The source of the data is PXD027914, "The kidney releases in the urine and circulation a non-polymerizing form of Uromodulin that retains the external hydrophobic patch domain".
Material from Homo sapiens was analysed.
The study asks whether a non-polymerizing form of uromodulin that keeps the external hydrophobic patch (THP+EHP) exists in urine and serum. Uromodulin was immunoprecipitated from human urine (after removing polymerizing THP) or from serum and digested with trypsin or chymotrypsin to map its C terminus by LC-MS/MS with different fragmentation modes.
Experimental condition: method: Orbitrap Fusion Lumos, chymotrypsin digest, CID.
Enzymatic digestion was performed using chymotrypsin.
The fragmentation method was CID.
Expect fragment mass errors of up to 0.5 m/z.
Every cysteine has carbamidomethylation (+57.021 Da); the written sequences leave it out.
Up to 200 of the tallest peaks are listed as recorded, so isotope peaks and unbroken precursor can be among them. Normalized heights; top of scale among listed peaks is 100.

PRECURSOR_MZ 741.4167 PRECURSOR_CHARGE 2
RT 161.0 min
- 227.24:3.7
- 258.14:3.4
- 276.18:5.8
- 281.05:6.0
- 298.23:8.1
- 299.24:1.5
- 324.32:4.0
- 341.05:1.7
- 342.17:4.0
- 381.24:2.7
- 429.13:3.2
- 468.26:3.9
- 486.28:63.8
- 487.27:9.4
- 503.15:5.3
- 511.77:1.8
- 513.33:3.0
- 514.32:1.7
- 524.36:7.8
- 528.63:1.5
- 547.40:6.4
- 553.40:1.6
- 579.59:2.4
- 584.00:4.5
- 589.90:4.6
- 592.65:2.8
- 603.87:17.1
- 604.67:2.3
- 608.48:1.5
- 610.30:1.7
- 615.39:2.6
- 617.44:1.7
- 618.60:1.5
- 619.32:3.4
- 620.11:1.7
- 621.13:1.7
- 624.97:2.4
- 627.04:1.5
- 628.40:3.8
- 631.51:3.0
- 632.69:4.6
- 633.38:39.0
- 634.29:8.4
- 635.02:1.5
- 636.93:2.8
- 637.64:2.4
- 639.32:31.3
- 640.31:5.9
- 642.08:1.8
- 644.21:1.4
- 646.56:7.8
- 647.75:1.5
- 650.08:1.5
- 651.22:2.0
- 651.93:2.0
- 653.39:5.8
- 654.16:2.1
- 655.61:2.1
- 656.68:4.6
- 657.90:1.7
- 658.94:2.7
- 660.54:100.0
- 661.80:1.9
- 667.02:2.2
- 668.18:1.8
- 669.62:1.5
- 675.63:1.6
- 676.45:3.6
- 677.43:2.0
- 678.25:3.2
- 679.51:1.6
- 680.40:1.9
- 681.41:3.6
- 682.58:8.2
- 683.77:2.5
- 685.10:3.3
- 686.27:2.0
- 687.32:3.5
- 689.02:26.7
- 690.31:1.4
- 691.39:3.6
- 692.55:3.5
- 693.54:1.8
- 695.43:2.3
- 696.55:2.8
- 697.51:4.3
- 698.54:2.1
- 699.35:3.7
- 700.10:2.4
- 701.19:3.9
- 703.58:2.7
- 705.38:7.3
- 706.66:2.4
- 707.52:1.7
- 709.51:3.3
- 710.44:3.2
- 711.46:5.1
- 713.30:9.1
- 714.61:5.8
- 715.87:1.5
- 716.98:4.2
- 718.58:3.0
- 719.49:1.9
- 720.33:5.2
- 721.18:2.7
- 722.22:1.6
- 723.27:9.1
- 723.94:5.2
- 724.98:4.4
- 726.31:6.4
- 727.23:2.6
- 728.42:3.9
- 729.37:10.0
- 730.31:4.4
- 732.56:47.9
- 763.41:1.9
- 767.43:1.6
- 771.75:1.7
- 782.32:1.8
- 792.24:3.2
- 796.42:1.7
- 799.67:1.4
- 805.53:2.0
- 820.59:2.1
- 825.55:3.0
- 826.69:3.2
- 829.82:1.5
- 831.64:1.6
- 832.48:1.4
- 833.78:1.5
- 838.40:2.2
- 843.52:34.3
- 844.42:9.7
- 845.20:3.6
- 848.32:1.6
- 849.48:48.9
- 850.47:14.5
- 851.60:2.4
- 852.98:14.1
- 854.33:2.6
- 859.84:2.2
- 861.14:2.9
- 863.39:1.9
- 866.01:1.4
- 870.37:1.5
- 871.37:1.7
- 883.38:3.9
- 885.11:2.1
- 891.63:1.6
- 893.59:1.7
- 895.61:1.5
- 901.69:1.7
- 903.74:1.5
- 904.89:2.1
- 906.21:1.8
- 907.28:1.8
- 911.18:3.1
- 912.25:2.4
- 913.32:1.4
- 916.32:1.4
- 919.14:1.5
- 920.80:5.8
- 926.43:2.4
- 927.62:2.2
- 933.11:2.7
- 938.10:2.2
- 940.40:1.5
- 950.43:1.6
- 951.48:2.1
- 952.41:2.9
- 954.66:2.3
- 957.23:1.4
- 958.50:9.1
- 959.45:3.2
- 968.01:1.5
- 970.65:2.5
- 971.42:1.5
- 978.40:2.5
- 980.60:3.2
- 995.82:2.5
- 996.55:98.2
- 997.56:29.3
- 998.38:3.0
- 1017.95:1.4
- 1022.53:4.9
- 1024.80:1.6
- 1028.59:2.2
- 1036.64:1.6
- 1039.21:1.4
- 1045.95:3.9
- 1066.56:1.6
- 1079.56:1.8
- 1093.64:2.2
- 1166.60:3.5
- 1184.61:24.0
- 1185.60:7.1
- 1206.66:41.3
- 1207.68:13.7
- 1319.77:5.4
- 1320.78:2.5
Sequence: LLAPEDPIFPIIGS [99%]
Mods: none | Elemental formula: C71H112N14O20 | Calculated monoisotopic mass: 1480.8177 Da | Precursor mass error: +0.8 ppm | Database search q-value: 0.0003 | Source protein: Alpha-N-acetylglucosaminidase (NAGLU, P54802) | Order taken from the database: P4-E5, P7-I8, G13-S14
Fragment assignments:
b2+: 227.24
y3-H2O+: 258.14
y3+: 276.18
b3+: 298.23
y5-H2O+: 468.26
y5+: 486.28
y5+ isotope: 487.27
b5+: 524.36
y6-H2O+: 615.39
y6+: 633.38
y6+ isotope: 634.29
b6+: 639.32
b6+ isotope: 640.31
y7-H2O+: 728.42
p-H2O++: 732.56
y8+: 843.52
y8+ isotope: 844.42
b8+: 849.48
b8+ isotope: 850.47
y9+: 958.50
y9+ isotope: 959.45
b9+: 996.55
b9+ isotope: 997.56
b10+: 1093.64
y11-H2O+: 1166.60
y11+: 1184.61
y11+ isotope: 1185.60
b11+: 1206.66
b11+ isotope: 1207.68
b12+: 1319.77
b12+ isotope: 1320.78